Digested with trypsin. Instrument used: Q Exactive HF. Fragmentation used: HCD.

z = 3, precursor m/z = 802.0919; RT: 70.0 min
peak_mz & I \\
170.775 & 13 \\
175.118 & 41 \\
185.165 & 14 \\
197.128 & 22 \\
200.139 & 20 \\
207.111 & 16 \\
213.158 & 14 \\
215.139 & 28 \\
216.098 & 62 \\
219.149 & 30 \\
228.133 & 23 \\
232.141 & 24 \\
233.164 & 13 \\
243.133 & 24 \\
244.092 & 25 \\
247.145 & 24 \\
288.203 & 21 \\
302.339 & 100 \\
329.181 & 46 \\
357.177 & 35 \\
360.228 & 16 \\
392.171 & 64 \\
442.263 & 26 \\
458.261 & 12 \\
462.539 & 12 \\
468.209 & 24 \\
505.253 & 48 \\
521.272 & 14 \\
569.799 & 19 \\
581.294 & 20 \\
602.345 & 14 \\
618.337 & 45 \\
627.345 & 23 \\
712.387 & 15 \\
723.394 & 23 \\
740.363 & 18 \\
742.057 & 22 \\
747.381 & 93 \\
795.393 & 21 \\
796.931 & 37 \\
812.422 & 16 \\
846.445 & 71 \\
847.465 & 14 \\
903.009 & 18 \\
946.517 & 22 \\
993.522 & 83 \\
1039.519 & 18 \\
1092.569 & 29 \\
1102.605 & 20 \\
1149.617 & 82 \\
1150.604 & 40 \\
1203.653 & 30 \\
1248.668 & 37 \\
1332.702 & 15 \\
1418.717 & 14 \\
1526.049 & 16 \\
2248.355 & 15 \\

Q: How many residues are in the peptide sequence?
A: The peptide has 23 residues.

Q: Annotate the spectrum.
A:
mz,ion
175.118,y1 +R
232.141,y2 +G
392.171,y3 +C(cam)
505.253,y4 +L
618.337,y5 +L
747.381,y6 +E
846.445,y7 +V
993.522,y8 +F
1092.569,y9 +V
1149.617,y10 +G
1248.668,y11 +V
796.931,y15++
216.098,b2 +SQ
329.181,b3 +L
442.263,b4 +L
627.345,b6 +NA
812.422,b8 +NA
1150.604,y22-NH3++
795.393,b8-NH3
1039.519,b11-H2O
200.139,internal LN-CO
215.139,internal EL-CO
219.149,internal VF-CO
228.133,internal LN
243.133,internal EL
247.145,internal VF

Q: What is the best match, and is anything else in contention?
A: SQLLNANASASVVGVFVELLC(cam)GR (very high)

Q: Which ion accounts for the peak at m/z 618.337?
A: m/z 618.337 represents y5, namely the last 5 residues (LLCGR), charge 1+.

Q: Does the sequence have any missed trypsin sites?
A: None.

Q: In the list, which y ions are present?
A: y1, y2, y3, y4, y5, y6, y7, y8, y9, y10, y11 and y15.

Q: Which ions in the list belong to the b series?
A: b2, b3, b4, b6 and b8.